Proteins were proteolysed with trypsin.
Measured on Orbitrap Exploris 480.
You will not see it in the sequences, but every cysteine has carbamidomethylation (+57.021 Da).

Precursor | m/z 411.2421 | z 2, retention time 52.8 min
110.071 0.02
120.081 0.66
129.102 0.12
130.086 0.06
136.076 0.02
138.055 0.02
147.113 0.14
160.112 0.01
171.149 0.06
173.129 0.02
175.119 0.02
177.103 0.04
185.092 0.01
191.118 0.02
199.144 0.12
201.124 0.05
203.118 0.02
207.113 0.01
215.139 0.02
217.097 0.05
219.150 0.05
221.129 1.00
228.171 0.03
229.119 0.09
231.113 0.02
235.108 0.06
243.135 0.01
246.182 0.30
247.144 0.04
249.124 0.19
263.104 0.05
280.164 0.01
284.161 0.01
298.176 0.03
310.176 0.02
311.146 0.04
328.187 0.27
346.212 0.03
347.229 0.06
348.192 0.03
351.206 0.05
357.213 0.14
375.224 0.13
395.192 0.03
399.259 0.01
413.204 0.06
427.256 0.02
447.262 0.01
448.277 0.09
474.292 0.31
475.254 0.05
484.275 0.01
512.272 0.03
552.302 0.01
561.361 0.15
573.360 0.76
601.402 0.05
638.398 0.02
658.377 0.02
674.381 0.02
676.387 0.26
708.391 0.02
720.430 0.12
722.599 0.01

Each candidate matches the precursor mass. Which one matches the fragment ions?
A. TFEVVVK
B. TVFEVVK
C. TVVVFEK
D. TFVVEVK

It's D: TFVVEVK. Ion types: b and y; matched: 5 for A, 6 for B, 4 for C and 9 for D.

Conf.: very strong
Peak annotations:
imm. F: 120.081
y1-H2O: 129.102
y1-NH3: 130.086
y1: 147.113
int. VV-CO: 171.149
int. VV: 199.144
int. VE-CO: 201.124
int. FV-CO: 219.150
a2: 221.129
y2-H2O: 228.171
int. VE: 229.119
b2-H2O: 231.113
y2: 246.182
int. FV: 247.144
b2: 249.124
int. VVE-H2O: 310.176
int. VVE: 328.187
int. FVV: 346.212
b3: 348.192
y3-H2O: 357.213
y3: 375.224
int. VVEV: 427.256
b4: 447.262
y4: 474.292
int. FVVE: 475.254
y5: 573.360
y6: 720.430